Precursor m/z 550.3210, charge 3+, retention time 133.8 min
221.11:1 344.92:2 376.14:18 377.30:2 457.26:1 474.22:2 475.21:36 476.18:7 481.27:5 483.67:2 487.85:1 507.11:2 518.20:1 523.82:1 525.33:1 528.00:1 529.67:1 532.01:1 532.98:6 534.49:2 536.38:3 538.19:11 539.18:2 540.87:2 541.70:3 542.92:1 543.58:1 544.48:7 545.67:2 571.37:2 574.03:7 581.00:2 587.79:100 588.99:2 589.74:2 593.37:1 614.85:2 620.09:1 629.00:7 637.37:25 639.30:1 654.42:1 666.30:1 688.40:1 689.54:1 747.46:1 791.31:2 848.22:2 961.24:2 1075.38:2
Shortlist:
1. [TMT6plex]-M[Oxidation]PLTC[Carbamidomethyl]LVNVK[TMT6plex] | good, 95%
Modified residues: a TMT 6/10/11-plex tag on the N-terminus, oxidation on M1, carbamidomethylation on C5 and a TMT 6/10/11-plex tag on K10
Chemical formula: C67[13C]8H131N15[15N]2O19S2
Bond coverage: 3 of 9
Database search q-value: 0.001
Taxon: Mus musculus
Precursor neutral mass: 1647.941 Da
Residues whose order the peaks leave open: M1-P2, L3-N8
Marked peaks:
ion	m/z
y1	376.14
y1+i	377.30
b2	474.22
y2	475.21
y2+i	476.18
prec-18(3+)	544.48
b8(2+)	587.79
b9(2+) or y9(2+)	637.37

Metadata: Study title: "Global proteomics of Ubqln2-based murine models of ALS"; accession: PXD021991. Organisms in this study: Homo sapiens and Mus musculus. Conditions of this sample: material: hippocampus; tmt channels: Ubqln2 knockout and wild type littermates mixed; method: TMT10-plex SPS-MS3, Orbitrap Fusion; fraction: 7. Proteins were subjected to digestion with trypsin. Ion dissociation was performed by CID. Low-resolution MS/MS; allow 0.5 m/z on fragment masses.